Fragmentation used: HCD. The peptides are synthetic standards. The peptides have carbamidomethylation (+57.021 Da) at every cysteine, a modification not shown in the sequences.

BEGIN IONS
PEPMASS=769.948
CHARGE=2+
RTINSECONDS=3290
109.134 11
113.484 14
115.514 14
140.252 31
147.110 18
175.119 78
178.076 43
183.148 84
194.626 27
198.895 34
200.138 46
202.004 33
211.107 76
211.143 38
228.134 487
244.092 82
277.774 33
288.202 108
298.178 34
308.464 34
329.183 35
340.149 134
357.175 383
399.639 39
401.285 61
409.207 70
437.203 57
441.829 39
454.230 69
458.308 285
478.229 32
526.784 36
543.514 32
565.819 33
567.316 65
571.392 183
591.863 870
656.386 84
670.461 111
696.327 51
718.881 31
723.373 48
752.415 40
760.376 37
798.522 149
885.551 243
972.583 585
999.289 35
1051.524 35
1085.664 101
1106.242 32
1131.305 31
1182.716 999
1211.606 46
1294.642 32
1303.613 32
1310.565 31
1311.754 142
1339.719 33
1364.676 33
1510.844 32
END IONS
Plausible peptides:
1) LNEPISSQVLGLLR | 99%
PTMs: none; Elemental formula: C68H119N19O21; Theoretical neutral mass: 1537.8828 Da; Matched intensity: 84%; Bonds covered: 12 of 13; Order not fixed by the main ion series: L1-N2
Ion assignments: y1 at 175.119; y2 at 288.202; y3 at 401.285; y4 at 458.308; y5 at 571.392; y6 at 670.461; y7 at 798.522; y8 at 885.551; y9 at 972.583; y10 at 1085.664; y11 at 1182.716; y11++ at 591.863; y12 at 1311.754; y12++ at 656.386; b2 at 228.134; b3 at 357.175; b4 at 454.230; b5 at 567.316; b2-NH3 at 211.107; b3-NH3 at 340.149; b4-NH3 at 437.203; b7-H2O at 723.373; a2 at 200.138; a3 at 329.183; int. PI-CO at 183.148; int. PI at 211.143; int. NE at 244.092; int. PIS at 298.178